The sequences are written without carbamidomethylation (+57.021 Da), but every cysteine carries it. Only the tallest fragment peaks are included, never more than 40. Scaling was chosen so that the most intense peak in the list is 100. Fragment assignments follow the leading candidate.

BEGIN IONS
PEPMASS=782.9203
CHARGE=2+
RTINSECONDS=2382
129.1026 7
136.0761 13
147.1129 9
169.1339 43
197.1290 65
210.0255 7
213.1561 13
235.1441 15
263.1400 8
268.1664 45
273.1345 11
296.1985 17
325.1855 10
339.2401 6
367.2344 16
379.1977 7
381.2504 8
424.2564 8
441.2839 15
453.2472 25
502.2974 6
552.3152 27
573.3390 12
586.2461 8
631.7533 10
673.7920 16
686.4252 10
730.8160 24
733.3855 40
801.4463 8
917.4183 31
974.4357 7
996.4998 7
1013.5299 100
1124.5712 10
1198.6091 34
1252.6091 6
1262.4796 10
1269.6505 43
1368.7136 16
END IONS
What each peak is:
y1-H2O: 129.1026
y1: 147.1129
a2: 169.1339
b2: 197.1290
int(PVA): 268.1664
b3: 296.1985
int(PVAG): 325.1855
a4: 339.2401
b4: 367.2344
b5: 424.2564
int(PVAGQ): 453.2472
y4: 502.2974
b6: 552.3152
y5: 573.3390
y6: 686.4252
y14++: 733.3855
y7: 801.4463
y9-NH3: 996.4998
y9: 1013.5299
y10-NH3: 1124.5712
y11: 1198.6091
y12-NH3: 1252.6091
y12: 1269.6505
y13: 1368.7136
Match: VPVAGQPDDIANQIK
Confidence in the match: 0.99
Modifications: none | Theoretical neutral mass: 1563.8257 Da | Precursor mass error: +0.2 ppm | Backbone bonds with an ion: 11 of 14 | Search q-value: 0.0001 | Source protein: Myxovirus (Influenza virus) resistance G isoform X1 (mxg, A0A8M3APM4) | Species: Danio rerio | Order not shown by the fragments: P7-D8, N12-I14

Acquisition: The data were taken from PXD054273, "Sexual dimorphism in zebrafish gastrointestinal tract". Organism of origin: Danio rerio. Conditions of this sample: material: gastrointestinal tract. Protease: trypsin. Mass spectrometer: Q Exactive HF. Fragmentation method: HCD.